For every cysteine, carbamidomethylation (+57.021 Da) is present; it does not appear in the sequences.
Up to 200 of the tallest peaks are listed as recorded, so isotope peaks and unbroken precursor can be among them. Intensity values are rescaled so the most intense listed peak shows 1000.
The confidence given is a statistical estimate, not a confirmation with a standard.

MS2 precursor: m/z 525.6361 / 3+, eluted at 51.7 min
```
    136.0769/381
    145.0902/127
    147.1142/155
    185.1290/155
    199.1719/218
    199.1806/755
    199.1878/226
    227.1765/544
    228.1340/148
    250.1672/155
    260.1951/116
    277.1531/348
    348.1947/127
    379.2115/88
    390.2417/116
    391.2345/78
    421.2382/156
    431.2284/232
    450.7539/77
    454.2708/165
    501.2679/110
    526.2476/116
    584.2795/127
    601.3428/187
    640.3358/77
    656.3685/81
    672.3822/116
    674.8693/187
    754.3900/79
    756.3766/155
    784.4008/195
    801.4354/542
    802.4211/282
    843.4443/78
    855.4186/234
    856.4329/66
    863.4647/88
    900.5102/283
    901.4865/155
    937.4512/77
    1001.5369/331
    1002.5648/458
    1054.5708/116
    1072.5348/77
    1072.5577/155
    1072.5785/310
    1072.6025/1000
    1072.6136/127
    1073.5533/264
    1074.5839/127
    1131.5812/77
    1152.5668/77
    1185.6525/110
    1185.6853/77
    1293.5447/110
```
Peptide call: IIYIATVEAFHVAK
P(correct): 0.99
Lower-ranked matches: none in contention
PTMs: none
Molecular formula: C76H119N17O19
Theoretical neutral mass: 1573.8868 Da
Precursor error: -0.2 ppm
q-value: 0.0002
Observed mass: 1573.886 Da
Fragment annotation: Y immonium at 136.0769, y1+ at 147.1142, int. IA at 185.1290, a2+ at 199.1806, b2+ at 227.1765, int. IY at 277.1531, int. YIA at 348.1947, b3+ at 390.2417, y8++ at 450.7539, y4+ at 454.2708, y9++ at 501.2679, y5+ at 601.3428, y6+ at 672.3822, y12++ at 674.8693, y7-NH3+ at 784.4008, y7+ at 801.4354, y8+ at 900.5102, y9+ at 1001.5369, y10-H2O+ at 1054.5708, y10+ at 1072.5785, y11+ at 1185.6525

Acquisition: The study's record names Pan troglodytes and Pongo pygmaeus. The sample: material: sperm cells. The proteins had been digested by trypsin. Measurements were performed with Orbitrap Fusion as the instrument.